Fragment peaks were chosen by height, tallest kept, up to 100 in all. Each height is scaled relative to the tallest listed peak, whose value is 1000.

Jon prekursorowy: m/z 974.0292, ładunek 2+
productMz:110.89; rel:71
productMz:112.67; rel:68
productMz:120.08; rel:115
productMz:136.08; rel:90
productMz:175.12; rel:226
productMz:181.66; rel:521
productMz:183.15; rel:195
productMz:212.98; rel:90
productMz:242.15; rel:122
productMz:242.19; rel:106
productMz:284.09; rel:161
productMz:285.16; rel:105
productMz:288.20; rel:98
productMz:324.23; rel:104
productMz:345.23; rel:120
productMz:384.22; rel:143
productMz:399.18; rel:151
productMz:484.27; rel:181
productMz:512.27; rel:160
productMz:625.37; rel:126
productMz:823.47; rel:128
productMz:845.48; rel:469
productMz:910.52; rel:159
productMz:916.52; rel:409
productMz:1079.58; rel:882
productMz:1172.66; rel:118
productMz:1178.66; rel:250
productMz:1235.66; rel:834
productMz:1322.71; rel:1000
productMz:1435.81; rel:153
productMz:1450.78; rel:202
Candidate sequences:
* SVDPLLSGVYAGSAATIGLR, probability 0.99
Mods: none; Mass error: -1.8 ppm; Organism: Mycobacterium tuberculosis
Matched peaks:
- 136.08: imm. Y
- 175.12: y1
- 288.20: y2
- 324.23: int. PLL
- 345.23: y3
- 399.18: b4
- 512.27: b5
- 625.37: b6
- 823.47: y17^2
- 845.48: y9
- 916.52: y10
- 1079.58: y11
- 1178.66: y12
- 1235.66: y13
- 1322.71: y14
- 1435.81: y15

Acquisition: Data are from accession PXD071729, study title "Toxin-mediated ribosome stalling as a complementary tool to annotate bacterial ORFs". Organism of origin: Mycobacterium tuberculosis H37Rv. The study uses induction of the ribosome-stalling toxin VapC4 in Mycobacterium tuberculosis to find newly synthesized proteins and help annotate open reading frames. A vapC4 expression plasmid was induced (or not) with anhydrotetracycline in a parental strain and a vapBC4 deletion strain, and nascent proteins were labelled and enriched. The peptides come from proteins digested with trypsin. MS/MS acquired on Orbitrap Eclipse.